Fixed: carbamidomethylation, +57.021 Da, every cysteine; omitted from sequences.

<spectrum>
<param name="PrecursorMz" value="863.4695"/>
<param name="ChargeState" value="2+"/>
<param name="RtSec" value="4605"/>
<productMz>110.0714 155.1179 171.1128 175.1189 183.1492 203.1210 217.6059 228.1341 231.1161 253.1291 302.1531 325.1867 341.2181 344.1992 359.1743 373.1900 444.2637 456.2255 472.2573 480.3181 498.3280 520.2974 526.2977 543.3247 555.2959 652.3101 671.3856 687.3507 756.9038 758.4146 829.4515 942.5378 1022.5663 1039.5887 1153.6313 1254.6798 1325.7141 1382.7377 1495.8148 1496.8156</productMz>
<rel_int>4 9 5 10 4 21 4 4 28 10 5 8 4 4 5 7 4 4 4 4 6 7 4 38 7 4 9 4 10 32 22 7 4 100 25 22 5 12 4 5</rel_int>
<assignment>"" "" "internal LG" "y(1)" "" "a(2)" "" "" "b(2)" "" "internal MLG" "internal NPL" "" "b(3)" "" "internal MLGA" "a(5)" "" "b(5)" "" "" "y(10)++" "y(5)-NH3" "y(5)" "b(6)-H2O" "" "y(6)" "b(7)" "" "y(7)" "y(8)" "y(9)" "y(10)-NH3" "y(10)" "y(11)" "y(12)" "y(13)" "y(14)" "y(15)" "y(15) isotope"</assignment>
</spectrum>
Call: VMLGATNPLASQPGTIR (99%)
PTMs: none | Chemical formula: C74H128N22O23S | Theoretical neutral mass: 1724.9243 Da | Intensity explained: 85% | Protein: Nucleoside diphosphate kinase (A0A0F7SRV1) | Protein's organism: Phaffia rhodozyma | Observed mass: 1724.924 Da

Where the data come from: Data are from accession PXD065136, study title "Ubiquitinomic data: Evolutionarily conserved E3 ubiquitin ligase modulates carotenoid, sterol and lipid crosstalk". Sample source (organism): Phaffia rhodozyma. The proteins were cleaved with trypsin. Instrument used: Q Exactive HF-X. Fragmentation used: HCD.